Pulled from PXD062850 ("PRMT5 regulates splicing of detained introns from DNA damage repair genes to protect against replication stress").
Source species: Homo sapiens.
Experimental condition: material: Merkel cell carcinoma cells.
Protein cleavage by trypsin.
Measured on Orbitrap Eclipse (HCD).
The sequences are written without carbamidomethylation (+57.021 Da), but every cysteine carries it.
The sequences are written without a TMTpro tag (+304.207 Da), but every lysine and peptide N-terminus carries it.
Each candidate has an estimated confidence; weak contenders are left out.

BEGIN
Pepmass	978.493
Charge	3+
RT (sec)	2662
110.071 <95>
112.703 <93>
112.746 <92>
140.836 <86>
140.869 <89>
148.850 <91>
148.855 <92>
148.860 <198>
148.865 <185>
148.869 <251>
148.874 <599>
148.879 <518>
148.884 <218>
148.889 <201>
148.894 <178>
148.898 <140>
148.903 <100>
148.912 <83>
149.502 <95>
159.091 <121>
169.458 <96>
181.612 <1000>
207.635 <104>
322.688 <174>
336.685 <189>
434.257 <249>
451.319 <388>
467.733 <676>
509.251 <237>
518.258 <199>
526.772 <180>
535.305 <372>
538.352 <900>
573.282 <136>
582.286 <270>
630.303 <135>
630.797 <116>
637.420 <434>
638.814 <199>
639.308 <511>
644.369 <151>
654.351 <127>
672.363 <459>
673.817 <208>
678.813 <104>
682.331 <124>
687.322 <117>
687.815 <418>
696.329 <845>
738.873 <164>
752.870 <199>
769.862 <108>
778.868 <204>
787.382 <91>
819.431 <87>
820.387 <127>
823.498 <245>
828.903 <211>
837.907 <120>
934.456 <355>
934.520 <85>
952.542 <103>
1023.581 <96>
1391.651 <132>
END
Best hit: ETHFDTQNNISTMSAEWVSK
P(correct): 0.99
Chemical formula: C115[13C]14H199N29[15N]4O42S; Theoretical neutral mass: 2932.4522 Da; Explained intensity: 57%; Backbone bonds with an ion: 16 of 19; Protein: ATP-dependent DNA/RNA helicase DHX36 (DHX36, Q9H2U1); Location: 574-593; Taxon: Homo sapiens; Measured neutral mass: 2932.457 Da; Order taken from the database: S11-S14
Assignments: 538.352 = y2, 696.329 = b9²⁺, 467.733 = b5²⁺, 639.308 = b8²⁺, 672.363 = b3, 637.420 = y3, 687.815 = b9-NH3²⁺, 451.319 = y1, 535.305 = b2, 934.456 = b5, 582.286 = b7²⁺, 434.257 = b1, 823.498 = y4, 509.251 = b6-H2O²⁺, 518.258 = b6²⁺, 752.870 = b10²⁺, 336.685 = b3²⁺, 644.369 = a3, 573.282 = b7-H2O²⁺, 630.303 = b8-H2O²⁺, 1391.651 = b9, 654.351 = b3-H2O, 159.091 = imm(W), 837.907 = b12-H2O²⁺, 687.322 = b9-H2O²⁺, 630.797 = b8-NH3²⁺, 952.542 = y5, 1023.581 = y6, 110.071 = imm(H), 787.382 = b11-H2O²⁺, 819.431 = b4